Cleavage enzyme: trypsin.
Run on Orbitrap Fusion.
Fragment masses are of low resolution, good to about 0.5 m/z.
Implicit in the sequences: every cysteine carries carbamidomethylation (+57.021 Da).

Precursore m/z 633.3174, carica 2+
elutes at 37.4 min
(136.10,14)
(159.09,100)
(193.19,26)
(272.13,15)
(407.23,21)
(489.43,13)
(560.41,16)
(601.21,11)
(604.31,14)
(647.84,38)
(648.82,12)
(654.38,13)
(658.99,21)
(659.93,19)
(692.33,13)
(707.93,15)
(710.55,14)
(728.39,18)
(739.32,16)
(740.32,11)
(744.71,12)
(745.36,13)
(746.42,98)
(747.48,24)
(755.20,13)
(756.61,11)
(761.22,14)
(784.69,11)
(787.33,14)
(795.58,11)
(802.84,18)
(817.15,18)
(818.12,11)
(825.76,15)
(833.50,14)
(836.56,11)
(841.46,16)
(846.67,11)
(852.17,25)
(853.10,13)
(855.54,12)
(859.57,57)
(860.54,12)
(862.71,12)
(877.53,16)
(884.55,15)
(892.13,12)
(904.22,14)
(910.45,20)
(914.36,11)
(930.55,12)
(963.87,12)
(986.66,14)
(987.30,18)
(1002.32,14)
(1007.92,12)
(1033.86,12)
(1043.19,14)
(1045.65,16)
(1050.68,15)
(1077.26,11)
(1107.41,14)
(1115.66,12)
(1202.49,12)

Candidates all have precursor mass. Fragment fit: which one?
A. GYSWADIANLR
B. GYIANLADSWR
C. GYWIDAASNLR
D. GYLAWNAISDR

Answer: C, GYWIDAASNLR. Series b and y, matched ions: 2 for A, 4 for B, 7 for C and 2 for D.

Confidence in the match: 99%
Matched peaks:
136.10  immonium Y
159.09  immonium W
193.19  a2
407.23  b3
489.43  y4
560.41  y5
746.42  y7
747.48  y7 iso1
859.57  y8
860.54  y8 iso1
1045.65  y9